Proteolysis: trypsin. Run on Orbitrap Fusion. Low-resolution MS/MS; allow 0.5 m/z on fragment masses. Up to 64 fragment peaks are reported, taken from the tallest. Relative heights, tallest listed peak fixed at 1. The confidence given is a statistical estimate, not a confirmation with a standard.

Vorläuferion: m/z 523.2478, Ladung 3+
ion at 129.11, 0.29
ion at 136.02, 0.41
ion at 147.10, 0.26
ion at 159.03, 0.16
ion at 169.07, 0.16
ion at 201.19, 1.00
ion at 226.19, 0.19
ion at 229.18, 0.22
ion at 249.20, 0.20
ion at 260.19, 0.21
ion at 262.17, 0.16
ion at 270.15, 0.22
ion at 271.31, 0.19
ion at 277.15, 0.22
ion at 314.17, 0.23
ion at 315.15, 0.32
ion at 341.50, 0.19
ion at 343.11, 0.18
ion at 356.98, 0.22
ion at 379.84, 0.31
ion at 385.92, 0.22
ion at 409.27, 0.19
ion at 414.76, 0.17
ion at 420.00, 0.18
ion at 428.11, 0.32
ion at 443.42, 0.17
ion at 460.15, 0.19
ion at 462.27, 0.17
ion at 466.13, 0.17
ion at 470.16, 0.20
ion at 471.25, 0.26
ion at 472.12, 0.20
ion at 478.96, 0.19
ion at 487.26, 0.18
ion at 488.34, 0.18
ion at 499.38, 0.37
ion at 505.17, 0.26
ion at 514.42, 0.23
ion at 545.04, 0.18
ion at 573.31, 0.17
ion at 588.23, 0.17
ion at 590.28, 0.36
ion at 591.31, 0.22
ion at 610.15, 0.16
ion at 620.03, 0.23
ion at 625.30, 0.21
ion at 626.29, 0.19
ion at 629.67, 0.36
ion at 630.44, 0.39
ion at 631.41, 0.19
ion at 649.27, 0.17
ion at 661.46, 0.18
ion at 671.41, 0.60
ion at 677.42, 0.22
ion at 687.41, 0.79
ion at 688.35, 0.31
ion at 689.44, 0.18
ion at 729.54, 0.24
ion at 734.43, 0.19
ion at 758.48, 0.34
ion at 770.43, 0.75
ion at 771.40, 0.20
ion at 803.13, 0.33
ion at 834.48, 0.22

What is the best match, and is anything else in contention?
DLQDDFM[Oxidation]GGAEIIK
Confidence: almost certain, 99%

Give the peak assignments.
147.10,y1
260.19,y2
573.31,y5
630.44,y6
687.41,y7
834.48,y8
229.18,b2
734.43,b6
129.11,y1-18
201.19,a2
631.41,y6+i
688.35,y7+i